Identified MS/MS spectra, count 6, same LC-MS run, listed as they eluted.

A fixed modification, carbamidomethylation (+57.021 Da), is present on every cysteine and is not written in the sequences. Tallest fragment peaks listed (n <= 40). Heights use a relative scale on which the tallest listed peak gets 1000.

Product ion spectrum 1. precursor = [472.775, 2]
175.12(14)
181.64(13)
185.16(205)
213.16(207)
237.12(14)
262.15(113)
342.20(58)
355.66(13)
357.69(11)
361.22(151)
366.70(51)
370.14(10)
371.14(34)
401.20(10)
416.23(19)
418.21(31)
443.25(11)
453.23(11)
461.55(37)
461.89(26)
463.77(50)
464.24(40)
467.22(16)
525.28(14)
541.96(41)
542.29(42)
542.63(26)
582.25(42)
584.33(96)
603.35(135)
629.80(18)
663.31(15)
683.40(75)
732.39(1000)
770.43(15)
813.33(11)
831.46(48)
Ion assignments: y(1) (175.12), y(2) (262.15), y(3) (361.22), y(5) (603.35), y(6) (732.39), y(6)++ (366.70), y(7) (831.46), y(7)++ (416.23), b(2) (213.16), b(3) (342.20), b(5) (584.33), b(6) (683.40), b(7) (770.43), y(6)-H2O++ (357.69), b(4)-H2O (453.23), a(2) (185.16), precursor-H2O++ (463.77)
Ranked matches:
  IVEEIVSR [very high, 99%]

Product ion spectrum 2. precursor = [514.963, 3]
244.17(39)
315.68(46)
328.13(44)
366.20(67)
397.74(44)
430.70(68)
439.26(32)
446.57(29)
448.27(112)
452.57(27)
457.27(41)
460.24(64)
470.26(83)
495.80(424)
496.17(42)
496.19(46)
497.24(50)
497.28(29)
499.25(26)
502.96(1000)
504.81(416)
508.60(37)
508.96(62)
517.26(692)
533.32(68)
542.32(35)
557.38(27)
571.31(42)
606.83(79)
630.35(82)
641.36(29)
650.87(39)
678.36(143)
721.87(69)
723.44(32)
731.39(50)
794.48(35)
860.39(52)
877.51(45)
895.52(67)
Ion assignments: y(2) (244.17), y(4) (460.24), y(5) (517.26), y(6) (630.35), y(6)++ (315.68), y(7) (731.39), y(7)++ (366.20), y(13)++ (650.87), b(9)++ (457.27), b(11)++ (542.32), y(5)-H2O (499.25), b(7)-H2O (723.44), b(8)-H2O (794.48), b(8)-H2O++ (397.74), b(9)-H2O (895.52), b(9)-H2O++ (448.27), b(10)-H2O++ (504.81), b(11)-H2O++ (533.32), b(13)-H2O++ (641.36), precursor-H2O+++ (508.96)
Ranked matches:
  EIGKTVLATLGSEPK [high, 90%]

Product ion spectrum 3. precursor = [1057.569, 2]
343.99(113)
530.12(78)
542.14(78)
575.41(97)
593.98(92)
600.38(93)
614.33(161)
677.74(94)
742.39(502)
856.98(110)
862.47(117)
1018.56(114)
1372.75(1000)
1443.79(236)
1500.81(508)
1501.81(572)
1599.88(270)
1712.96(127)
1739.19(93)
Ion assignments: y(8) (862.47), y(10) (1018.56), y(14) (1372.75), y(15) (1443.79), y(16) (1500.81), y(17) (1599.88), y(18) (1712.96), y(18)++ (856.98), b(6) (614.33), b(8) (742.39), y(16) 13C (1501.81)
Ranked matches:
  ACGIIVGAPASVGVLMADTALK [high, 90%]

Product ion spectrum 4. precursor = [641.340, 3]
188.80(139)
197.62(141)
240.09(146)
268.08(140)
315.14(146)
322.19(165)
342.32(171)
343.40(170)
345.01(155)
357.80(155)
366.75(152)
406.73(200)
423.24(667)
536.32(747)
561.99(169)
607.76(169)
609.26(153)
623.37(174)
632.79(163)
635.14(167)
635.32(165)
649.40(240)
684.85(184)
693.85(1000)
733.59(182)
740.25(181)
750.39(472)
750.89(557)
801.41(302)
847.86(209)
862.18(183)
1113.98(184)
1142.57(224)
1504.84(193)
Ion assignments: y(2) (322.19), y(3) (423.24), y(4) (536.32), y(5) (649.40), b(13)++ (693.85), b(14)++ (750.39), b(13)-H2O++ (684.85), b(14)++ 13C (750.89)
Ranked matches:
  NDPASFVEVEKGLLTFR [high, 90%]

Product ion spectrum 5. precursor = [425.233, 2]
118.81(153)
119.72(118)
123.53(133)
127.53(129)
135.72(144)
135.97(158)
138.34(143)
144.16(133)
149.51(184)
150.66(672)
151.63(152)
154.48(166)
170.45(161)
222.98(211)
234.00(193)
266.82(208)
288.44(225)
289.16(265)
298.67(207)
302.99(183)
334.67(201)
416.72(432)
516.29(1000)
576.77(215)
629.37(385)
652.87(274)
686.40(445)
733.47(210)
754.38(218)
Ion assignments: y(2) (289.16), y(4) (516.29), y(5) (629.37), y(6) (686.40), precursor-NH3++ (416.72)
Ranked matches:
  YGINLNR [very high, 99%]

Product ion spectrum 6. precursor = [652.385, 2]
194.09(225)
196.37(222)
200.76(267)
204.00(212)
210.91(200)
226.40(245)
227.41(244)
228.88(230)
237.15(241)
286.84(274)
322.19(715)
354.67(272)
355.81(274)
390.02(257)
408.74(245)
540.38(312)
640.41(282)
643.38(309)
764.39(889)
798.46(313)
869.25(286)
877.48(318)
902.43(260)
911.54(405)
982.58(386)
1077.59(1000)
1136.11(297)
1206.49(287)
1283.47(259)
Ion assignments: y(2) (322.19), y(6) (764.39), y(7) (877.48), y(9) (1077.59), b(5) (540.38), b(7) (798.46), b(8) (911.54), b(9) (982.58), precursor-H2O++ (643.38)
Ranked matches:
  LISLIEEIAFR [very high, 99%]

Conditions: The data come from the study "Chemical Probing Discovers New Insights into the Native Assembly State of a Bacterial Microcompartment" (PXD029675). The origin of the sample is Salmonella enterica subsp. enterica serovar Typhimurium str. LT2. Experimental condition: strain: LT2; treatment: DSSO cross-linker. The peptides result from digestion with trypsin. Fragmentation: CID; instrument: Orbitrap Fusion Lumos.